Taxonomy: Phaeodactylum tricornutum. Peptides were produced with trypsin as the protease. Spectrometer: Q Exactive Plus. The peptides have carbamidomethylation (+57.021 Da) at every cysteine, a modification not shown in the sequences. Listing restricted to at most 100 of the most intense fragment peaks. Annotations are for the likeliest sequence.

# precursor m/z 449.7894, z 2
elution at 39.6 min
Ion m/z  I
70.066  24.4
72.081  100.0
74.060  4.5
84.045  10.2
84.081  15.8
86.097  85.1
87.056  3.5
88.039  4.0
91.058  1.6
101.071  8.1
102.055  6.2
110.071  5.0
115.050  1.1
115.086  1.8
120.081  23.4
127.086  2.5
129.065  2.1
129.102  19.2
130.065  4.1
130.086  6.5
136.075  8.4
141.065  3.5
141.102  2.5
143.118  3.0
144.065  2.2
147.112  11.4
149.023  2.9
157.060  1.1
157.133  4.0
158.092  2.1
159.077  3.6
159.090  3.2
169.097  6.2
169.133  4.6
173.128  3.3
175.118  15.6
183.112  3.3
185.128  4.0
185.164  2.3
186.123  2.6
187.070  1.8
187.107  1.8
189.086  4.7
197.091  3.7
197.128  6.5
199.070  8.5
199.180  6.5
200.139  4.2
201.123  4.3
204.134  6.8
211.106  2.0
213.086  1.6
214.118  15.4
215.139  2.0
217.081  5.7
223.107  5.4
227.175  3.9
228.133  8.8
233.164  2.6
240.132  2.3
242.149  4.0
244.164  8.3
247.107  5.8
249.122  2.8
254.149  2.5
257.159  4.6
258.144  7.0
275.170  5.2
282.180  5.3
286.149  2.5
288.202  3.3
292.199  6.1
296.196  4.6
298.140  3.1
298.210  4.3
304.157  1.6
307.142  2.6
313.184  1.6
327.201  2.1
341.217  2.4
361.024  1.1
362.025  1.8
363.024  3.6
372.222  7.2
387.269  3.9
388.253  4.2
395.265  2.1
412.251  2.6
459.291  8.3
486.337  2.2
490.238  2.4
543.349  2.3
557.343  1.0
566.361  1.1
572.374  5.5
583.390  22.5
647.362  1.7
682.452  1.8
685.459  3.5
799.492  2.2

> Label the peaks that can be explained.
y1 at 147.112; y2 at 275.170; y3 at 388.253; y4 at 459.291; y5 at 572.374; y6 at 685.459; y7 at 799.492; b2 at 214.118; b3 at 327.201; y1-H2O at 129.102; y1-NH3 at 130.086; y2-H2O at 257.159; y2-NH3 at 258.144; b2-NH3 at 197.091; a2 at 186.123; LLA internal at 298.210; AIQ internal at 313.184; NLL internal at 341.217; NLLA internal at 412.251; Imm-V at 72.081; Imm-Q-NH3 at 84.045; Imm-K-NH3 at 84.081; Imm-L/I at 86.097; Imm-N at 87.056; Imm-Q at 101.071

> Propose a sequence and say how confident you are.
VNLLAIQK (0.99)

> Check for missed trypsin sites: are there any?
Missed cleavages: none.